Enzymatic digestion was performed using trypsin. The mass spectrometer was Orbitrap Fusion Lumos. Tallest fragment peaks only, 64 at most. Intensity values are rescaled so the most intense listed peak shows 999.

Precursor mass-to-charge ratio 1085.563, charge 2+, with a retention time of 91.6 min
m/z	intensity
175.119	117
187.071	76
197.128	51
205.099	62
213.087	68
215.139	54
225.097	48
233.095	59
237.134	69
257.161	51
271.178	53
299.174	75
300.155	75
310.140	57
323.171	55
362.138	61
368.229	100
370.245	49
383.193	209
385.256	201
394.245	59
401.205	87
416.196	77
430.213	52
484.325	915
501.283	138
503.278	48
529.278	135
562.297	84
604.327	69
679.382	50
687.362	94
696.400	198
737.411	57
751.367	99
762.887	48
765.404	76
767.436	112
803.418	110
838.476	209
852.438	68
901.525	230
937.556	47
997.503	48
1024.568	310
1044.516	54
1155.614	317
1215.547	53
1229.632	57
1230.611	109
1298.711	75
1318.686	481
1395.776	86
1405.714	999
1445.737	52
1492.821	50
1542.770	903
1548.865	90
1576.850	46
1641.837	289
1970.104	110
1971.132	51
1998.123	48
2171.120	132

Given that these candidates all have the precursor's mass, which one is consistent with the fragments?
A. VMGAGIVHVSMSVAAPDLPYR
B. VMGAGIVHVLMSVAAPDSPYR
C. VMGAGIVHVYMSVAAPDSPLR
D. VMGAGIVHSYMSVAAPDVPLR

Option D.

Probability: 99%
Fragment matches:
- y1 +R, 175.12
- y3 +PL, 385.26
- y4 +V, 484.33
- y6 +PD, 696.40
- y7 +A, 767.44
- y8 +A, 838.48
- y9 +V, 937.56
- y10 +S, 1024.57
- y11 +M, 1155.61
- y12 +Y, 1318.69
- y13 +S, 1405.71
- y14 +H, 1542.77
- y15 +V, 1641.84
- b5, 416.20
- b6 +I, 529.28
- b8 +VH, 765.40
- b9 +S, 852.44
- y2-NH3, 271.18
- y3-NH3, 368.23
- y6-NH3, 679.38
- y14-H2O 2+, 762.89
- b10-H2O, 997.50
- b12-H2O, 1215.55
- a6, 501.28
- a8, 737.41
- int VP, 197.13
- int PD, 213.09
- int HS, 225.10
- int VH, 237.13
- int APDV, 383.19
Probably mixed in: DAITMETLDADQIM[+15.9949]TDIQK (2+), giving b2 187.07, b3 300.16, b4 401.21, y4 503.28, y5 604.33, y6 751.37